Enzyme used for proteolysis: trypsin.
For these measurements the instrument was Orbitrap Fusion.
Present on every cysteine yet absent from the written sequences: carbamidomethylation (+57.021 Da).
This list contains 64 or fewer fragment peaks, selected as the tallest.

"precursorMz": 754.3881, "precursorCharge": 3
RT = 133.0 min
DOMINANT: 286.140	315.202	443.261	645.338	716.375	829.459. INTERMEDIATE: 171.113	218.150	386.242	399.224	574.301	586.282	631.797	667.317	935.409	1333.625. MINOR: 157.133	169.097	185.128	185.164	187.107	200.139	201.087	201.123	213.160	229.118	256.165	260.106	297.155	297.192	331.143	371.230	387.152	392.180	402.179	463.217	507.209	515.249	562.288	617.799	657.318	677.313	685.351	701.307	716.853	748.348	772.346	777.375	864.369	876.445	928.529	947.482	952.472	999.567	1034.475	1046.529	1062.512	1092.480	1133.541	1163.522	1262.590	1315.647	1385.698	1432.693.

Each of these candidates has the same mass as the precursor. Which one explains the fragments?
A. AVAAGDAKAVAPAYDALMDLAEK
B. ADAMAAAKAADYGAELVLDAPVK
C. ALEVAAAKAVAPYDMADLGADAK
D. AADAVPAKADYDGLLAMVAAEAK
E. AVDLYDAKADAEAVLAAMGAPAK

E fits best. Per candidate, the matched b and y ions number 1 for A, 1 for B, 2 for C, 1 for D and 27 for E.

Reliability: secure
Peaks accounted for: 157.133 (int LA-CO), 169.097 (int AP), 171.113 (b2), 185.128 (int LA), 185.164 (int VL-CO), 200.139 (y2-H2O), 201.087 (int AE), 201.123 (y2-NH3), 213.160 (int VL), 218.150 (y2), 229.118 (int DL), 256.165 (int LAA), 260.106 (int AMG), 286.140 (b3), 297.155 (int GAPA), 297.192 (y3-H2O), 315.202 (y3), 331.143 (int AAMG), 371.230 (a4), 386.242 (y4), 387.152 (int ADAE), 392.180 (int DLY), 399.224 (b4), 443.261 (y5), 463.217 (int LYDA), 507.209 (int DLYD), 562.288 (b5), 574.301 (y6), 631.797 (b12++), 645.338 (y7), 667.317 (b13++), 677.313 (b6), 716.375 (y8), 716.853 (b14++), 748.348 (b7), 829.459 (y9), 876.445 (b8), 928.529 (y10), 947.482 (b9), 999.567 (y11), 1062.512 (b10), 1133.541 (b11), 1262.590 (b12), 1333.625 (b13), 1385.698 (y15), 1432.693 (b14)